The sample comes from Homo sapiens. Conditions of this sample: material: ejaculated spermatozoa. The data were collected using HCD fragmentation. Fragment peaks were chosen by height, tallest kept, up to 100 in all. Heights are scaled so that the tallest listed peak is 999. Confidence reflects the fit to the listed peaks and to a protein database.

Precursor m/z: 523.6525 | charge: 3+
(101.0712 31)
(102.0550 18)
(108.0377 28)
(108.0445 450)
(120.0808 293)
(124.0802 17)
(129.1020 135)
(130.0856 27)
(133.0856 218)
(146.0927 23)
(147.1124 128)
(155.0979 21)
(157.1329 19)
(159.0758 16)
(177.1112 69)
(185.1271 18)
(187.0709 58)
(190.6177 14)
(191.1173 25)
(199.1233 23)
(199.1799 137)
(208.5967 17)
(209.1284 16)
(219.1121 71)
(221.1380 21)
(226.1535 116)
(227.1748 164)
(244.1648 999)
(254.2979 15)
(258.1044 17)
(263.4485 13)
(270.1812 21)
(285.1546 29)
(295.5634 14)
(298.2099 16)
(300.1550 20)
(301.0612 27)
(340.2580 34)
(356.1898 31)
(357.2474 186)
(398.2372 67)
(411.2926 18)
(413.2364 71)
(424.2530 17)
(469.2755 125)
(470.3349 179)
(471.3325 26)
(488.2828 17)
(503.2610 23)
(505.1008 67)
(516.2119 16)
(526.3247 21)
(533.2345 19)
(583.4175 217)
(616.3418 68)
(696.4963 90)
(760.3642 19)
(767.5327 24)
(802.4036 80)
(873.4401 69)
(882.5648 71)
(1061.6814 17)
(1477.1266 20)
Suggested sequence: LGVQAFADALLIIPK (0.99)
What each peak is: 147.11 (y1) | 244.16 (y2) | 357.25 (y3) | 470.33 (y4) | 583.42 (y5) | 696.50 (y6) | 767.53 (y7) | 882.56 (y8) | 270.18 (b3) | 398.24 (b4) | 469.28 (b5) | 616.34 (b6) | 802.40 (b8) | 873.44 (b9) | 129.10 (y1-H2O) | 130.09 (y1-NH3) | 226.15 (y2-H2O) | 157.13 (int AL-CO) | 159.08 (int AD-CO) | 185.13 (int AL) | 187.07 (int AD) | 191.12 (int AF-CO) | 199.18 (int LL-CO) | 219.11 (int AF) | 227.17 (int LL) | 285.15 (int GVQ) | 298.21 (int ALL) | 300.16 (int DAL) | 340.26 (int LLI) | 356.19 (int GVQA) | 411.29 (int ALLI) | 413.24 (int DALL) | 101.07 (Imm-Q) | 120.08 (Imm-F)